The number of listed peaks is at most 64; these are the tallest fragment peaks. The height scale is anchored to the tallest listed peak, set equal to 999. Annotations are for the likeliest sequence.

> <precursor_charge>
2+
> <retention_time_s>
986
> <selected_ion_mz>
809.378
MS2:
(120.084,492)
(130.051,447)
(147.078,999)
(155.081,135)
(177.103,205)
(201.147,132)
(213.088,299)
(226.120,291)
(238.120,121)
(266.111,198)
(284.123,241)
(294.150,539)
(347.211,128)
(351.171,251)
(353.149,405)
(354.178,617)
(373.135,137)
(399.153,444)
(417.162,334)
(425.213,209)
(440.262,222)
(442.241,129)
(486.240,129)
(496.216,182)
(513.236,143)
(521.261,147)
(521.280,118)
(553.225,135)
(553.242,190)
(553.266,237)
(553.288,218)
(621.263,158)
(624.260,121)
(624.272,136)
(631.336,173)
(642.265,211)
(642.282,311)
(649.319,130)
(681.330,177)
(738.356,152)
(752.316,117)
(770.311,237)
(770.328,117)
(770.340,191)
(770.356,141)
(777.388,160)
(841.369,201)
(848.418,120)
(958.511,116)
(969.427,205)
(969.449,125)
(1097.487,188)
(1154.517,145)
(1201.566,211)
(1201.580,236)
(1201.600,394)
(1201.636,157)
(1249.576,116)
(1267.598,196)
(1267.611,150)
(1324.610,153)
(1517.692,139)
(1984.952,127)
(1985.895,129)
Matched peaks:
- 147.08: y1
- 294.15: y2
- 351.17: y3
- 521.28: y5
- 649.32: y6
- 777.39: y7
- 848.42: y8
- 1201.60: y12
- 417.16: b4
- 642.27: b7
- 770.33: b8
- 841.37: b9
- 969.43: b10
- 1097.49: b11
- 1154.52: b12
- 1267.60: b13
- 1324.61: b14
- 130.05: y1-NH3
- 213.09: b2-H2O
- 284.12: b3-H2O
- 399.15: b4-H2O
- 553.23: b6-H2O
- 624.26: b7-H2O
- 752.32: b8-H2O
- 1249.58: b13-H2O
- 155.08: internal PG
- 226.12: internal PGA
- 354.18: internal PGAQ
- 425.21: internal PGAQA
Interpretation: ETADPGAQAQQGLGFQ, probability 99%
Intensity explained: 54% | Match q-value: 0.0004 | Organism: Homo sapiens | Residues the ladder does not order: E1-D4, P5-A7

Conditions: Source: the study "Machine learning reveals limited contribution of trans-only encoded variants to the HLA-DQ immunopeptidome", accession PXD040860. The sample analysed here came from Homo sapiens. Experimental condition: run type: fraction series; strain: IHW09090; material: HLA-homozygous B lymphoblastoid cells; medium: RPMI with 15% fetal bovine serum and sodium pyruvate; extract: HLA-DQ-bound peptides (SPVL3 antibody affinity eluate); fraction: RP-HPLC fraction 20. No protease was added before measurement. Spectra from TripleTOF 5600.